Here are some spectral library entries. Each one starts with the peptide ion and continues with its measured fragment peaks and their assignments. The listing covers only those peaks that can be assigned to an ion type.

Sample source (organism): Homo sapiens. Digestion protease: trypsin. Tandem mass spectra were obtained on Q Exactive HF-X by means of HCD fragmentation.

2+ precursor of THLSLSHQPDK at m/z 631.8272
101.072 5 imm(Q)
110.072 12 imm(H)
129.102 29 y1-H2O
130.086 6 y1-NH3
147.113 21 y1
173.129 17 internal LS-CO
201.123 4 internal LS
211.118 9 a2
213.087 5 internal PD
226.118 4 internal QP
239.114 100 b2
244.128 7 y2-H2O
262.139 7 y2
266.122 5 internal HQ
341.181 4 y3-H2O
352.196 28 b3
353.157 5 internal SHQ
359.192 39 y3
421.216 6 b4-H2O
439.229 4 b4
469.239 5 y4-H2O
470.220 7 y4-NH3
534.293 4 b5-H2O
581.299 13 y10++
622.819 8 precursor-H2O++
711.332 8 y6
824.418 6 y7
904.455 7 b8
911.453 25 y8
1024.547 33 y9
Estimated confidence: high

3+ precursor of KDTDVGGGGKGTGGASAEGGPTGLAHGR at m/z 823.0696
175.119 14 y1
232.141 27 y2
244.129 26 b2
316.151 12 internal TDV
345.174 10 b3
369.198 27 y3
404.721 28 y8++
433.235 15 y9++
440.237 22 y4
442.191 12 b4-H2O
460.202 37 b4
461.746 14 y10++
559.274 53 b5
610.345 19 y6
629.811 12 b15++
673.321 17 b7
700.333 15 b17-NH3++
708.837 15 b17++
709.339 16 b17++ isotope
773.358 31 b18++
787.370 12 b9
801.873 14 b19++
808.439 45 y8
817.057 75 precursor-H2O+++
830.385 22 b20++
865.465 36 y9
915.442 12 b10
922.483 100 y10
926.457 14 y22++
954.966 74 y23++
1004.517 29 y24++
1051.524 46 y11
1062.004 12 y25++
1112.539 16 y26++
1113.034 25 y26++ isotope
1122.567 25 y12
1170.051 14 y27++
1170.552 25 b14-NH3
1209.600 30 y13
1394.680 11 y16
Estimated confidence: high

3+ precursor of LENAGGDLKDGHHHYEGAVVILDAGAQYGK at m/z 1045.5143
215.139 36 a2
243.133 38 b2
357.175 47 b3
367.197 73 y3
428.212 22 b4
478.229 16 y4-NH3
495.256 28 y4
566.294 17 y5
623.314 41 y6
657.287 33 b7
694.350 100 y7
741.345 44 b14++
809.376 77 y8
822.877 32 b15++
887.398 43 b16++
895.953 33 y17++
915.903 17 b17++
922.460 76 y9
951.429 63 b18++
964.474 21 y18++
1000.964 77 b19++
1013.490 42 b10
1035.544 75 y10
1039.835 65 precursor-NH3+++
1050.493 82 b20++
1061.521 30 y20++
1107.040 50 b21++
1134.615 69 y11
1163.583 24 b22++
1183.083 16 y22++
1207.567 28 b12
1221.092 32 b23++
1233.676 30 y12
1239.620 26 y23++
1320.644 21 b26++
1325.640 16 y25++
1344.618 44 b13
1354.167 35 y26++
1361.738 43 y14
1384.685 20 b27++
1389.667 15 y27++
1446.700 19 y28++
1490.778 35 y15
1653.839 32 y16
Estimated confidence: high